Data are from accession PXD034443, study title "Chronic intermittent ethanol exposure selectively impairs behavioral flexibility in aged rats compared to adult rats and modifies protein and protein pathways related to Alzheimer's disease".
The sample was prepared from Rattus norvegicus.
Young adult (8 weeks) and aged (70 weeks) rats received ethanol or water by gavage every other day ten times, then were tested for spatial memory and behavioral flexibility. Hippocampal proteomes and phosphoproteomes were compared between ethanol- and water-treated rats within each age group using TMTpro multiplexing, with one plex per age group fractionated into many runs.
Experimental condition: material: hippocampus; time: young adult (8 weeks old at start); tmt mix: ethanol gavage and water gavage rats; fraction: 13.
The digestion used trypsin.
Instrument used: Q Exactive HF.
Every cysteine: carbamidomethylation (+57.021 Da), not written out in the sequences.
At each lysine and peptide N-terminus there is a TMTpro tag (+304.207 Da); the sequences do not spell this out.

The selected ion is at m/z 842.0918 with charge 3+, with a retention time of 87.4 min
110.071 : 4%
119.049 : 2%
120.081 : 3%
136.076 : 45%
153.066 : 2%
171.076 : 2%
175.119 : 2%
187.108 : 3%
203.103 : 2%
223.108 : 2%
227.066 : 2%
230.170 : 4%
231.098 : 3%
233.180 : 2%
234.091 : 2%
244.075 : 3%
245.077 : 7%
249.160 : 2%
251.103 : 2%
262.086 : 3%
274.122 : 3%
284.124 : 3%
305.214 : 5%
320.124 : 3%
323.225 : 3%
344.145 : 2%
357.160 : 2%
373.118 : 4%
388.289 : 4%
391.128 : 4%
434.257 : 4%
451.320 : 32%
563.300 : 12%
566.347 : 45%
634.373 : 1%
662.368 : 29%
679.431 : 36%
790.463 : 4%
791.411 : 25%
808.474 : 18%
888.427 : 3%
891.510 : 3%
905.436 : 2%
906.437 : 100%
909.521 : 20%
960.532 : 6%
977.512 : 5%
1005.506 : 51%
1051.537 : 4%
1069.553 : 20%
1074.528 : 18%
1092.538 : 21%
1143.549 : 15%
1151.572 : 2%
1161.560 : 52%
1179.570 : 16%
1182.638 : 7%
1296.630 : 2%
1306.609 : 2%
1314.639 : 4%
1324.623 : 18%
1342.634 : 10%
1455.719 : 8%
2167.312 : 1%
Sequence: EEVEDVSSYLCTELDK (almost certain, 99%)
Calculated monoisotopic mass: 2523.2547 Da
Precursor error: -0.5 ppm
Explained intensity: 91%
Cleavages seen: 15 of 15
Protein: C-Jun-amino-terminal kinase-interacting protein 3 (Mapk8ip3, A6HCY7)
Residues: 500-515
Taxon: Rattus norvegicus
Assigned peaks: imm(Y) 136.076 | internal-VS 187.108 | internal-TE-CO 203.103 | internal-SY-CO 223.108 | internal-ED-H2O 227.066 | internal-TE 231.098 | internal-CT-CO 234.091 | internal-CT-H2O 244.075 | internal-ED 245.077 | internal-SY 251.103 | internal-CT 262.086 | internal-LC 274.122 | cleaved tag 305.214 | internal-VED 344.145 | internal-CTE-H2O 373.118 | internal-CTE 391.128 | b1 434.257 | y1 451.320 | b2 563.300 | y2 566.347 | a3 634.373 | b3 662.368 | y3 679.431 | y4-H2O 790.463 | b4 791.411 | y4 808.474 | b5-H2O 888.427 | y5-H2O 891.510 | b5 906.437 | y5 909.521 | a6 977.512 | b6 1005.506 | y6-H2O 1051.537 | y6 1069.553 | b7-H2O 1074.528 | b7 1092.538 | a8 1151.572 | b8-H2O 1161.560 | b8 1179.570 | y7 1182.638 | a9 1314.639 | b9-H2O 1324.623 | b9 1342.634 | b10 1455.719